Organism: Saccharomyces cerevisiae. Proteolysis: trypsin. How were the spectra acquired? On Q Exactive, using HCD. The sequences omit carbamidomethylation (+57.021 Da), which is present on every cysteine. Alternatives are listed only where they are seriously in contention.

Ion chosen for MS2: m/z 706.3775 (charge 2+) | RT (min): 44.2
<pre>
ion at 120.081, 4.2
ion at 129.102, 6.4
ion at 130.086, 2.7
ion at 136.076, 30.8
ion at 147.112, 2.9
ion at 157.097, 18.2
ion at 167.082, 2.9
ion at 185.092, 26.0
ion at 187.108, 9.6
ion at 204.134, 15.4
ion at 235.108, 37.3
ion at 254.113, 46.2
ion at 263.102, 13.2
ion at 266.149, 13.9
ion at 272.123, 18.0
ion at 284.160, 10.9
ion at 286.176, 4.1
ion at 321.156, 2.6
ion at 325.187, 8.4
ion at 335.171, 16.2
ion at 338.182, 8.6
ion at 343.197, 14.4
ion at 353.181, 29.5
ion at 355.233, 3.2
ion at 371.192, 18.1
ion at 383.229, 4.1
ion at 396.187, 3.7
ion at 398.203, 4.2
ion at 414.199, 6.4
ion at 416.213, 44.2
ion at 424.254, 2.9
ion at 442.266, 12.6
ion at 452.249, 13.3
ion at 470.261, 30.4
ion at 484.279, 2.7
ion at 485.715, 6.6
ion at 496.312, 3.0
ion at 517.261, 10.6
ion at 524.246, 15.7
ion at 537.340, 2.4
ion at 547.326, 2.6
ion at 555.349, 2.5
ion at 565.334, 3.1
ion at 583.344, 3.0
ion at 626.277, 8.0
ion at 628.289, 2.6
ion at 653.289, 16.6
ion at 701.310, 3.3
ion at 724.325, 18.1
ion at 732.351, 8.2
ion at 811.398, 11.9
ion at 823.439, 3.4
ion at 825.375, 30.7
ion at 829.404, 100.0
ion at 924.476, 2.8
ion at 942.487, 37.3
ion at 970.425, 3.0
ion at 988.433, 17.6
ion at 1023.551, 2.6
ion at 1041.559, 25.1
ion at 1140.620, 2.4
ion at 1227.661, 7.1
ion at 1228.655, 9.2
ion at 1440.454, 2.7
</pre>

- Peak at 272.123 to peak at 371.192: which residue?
  Gap of 99.069 observed, consistent with residue mass 99.068 for valine (V).

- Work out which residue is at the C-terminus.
  Lysine, i.e. K.

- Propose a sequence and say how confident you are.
  SPSVVLPSQTPDGK (99%)

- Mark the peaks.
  {"129.102": "y1-H2O", "130.086": "y1-NH3", "147.112": "y1", "157.097": "a2", "167.082": "b2-H2O", "185.092": "b2", "187.108": "y2-NH3", "204.134": "y2", "254.113": "b3-H2O", "266.149": "int(PSV-H2O)", "272.123": "b3", "284.160": "int(PSV)", "286.176": "int(SVV)", "343.197": "a4", "353.181": "b4-H2O", "371.192": "b4", "383.229": "int(PSVV)", "398.203": "y4-H2O", "414.199": "int(PSQT)", "416.213": "y4", "442.266": "a5", "452.249": "b5-H2O", "470.261": "b5", "496.312": "int(PSVVL)", "517.261": "y5", "555.349": "a6", "565.334": "b6-H2O", "583.344": "b6", "626.277": "int(PSQTPD)", "628.289": "y6-NH3", "732.351": "y7", "811.398": "y8-H2O", "829.404": "y8", "924.476": "y9-H2O", "942.487": "y9", "1023.551": "y10-H2O", "1041.559": "y10", "1140.620": "y11", "1227.661": "y12", "1228.655": "y12 isotope"}

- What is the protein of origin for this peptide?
  Dolichyl-diphosphooligosaccharide--protein glycosyltransferase subunit STT3 (STT3, P39007), residues 476 to 489.

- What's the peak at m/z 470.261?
  The identity of the m/z 470.261 peak is b5: the first 5 residues (SPSVV), charge 1+.

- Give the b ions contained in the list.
  b2, b3, b4, b5 and b6.

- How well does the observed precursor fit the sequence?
  m/z (calc) = 706.3750; error = +3.5 ppm.